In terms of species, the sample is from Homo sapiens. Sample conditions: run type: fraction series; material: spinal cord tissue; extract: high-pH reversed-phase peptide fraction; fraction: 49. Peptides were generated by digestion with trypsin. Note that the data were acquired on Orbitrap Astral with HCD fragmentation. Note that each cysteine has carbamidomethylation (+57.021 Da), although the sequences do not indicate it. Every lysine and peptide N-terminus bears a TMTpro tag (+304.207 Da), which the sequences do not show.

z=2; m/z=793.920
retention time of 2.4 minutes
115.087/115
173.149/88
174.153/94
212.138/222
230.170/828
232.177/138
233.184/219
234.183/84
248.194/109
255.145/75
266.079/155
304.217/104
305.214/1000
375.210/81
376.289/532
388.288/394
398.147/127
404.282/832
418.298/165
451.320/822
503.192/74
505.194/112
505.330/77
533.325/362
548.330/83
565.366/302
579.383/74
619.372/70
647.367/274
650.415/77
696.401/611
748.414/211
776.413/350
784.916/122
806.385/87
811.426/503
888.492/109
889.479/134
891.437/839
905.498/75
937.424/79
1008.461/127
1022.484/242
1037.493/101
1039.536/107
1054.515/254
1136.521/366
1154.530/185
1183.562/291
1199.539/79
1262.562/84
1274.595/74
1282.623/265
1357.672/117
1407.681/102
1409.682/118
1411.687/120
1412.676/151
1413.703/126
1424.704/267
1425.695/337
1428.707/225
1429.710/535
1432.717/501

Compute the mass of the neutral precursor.
1585.825 Da, obtained as 2 × (m/z − 1.00728).

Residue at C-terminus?
That is lysine (K).

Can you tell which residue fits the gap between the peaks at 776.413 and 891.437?
The observed gap, 115.024, agrees with the residue mass of aspartate (D), 115.027.

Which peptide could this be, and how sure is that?
1. VENEDMNK, probability 99%

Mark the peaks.
451.32  y1
565.37  y2
696.40  y3
811.43  y4
1054.52  y6
1183.56  y7
404.28  b1
533.33  b2
647.37  b3
776.41  b4
891.44  b5
1022.48  b6
1136.52  b7
548.33  y2-NH3
1037.49  y6-NH3
376.29  a1
505.33  a2
619.37  a3
748.41  a4
784.92  precursor-H2O++
305.21  intact tag

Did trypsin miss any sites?
Missed cleavages: none.